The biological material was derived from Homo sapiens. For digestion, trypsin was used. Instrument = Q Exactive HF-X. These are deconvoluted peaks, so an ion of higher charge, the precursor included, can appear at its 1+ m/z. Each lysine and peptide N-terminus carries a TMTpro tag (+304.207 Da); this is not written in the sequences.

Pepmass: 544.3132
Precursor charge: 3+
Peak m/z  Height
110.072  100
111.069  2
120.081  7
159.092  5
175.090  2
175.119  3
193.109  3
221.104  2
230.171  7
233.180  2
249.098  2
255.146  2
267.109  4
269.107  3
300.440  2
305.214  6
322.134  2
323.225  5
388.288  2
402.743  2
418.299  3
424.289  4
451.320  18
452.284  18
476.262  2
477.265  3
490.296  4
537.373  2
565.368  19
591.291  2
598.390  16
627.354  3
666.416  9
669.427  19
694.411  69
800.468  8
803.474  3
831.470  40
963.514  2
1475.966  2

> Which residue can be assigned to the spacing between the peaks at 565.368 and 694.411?
The gap is 129.043, which matches glutamate (E), residue mass 129.043.

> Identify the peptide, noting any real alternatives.
1. FLEHMAFK, probability 99%

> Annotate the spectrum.
451.320	y1
598.390	y2
669.427	y3
800.468	y4
452.284	b1
565.368	b2
694.411	b3
831.470	b4
424.289	a1
537.373	a2
666.416	a3
803.474	a4
249.098	internal EH-H2O
267.109	internal EH
269.107	internal HM
110.072	imm. H
120.081	imm. F
305.214	whole tag

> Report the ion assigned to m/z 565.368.
At m/z 565.368: b2, corresponding to the first 2 residues (FL), charge 1+.

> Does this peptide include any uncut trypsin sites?
No.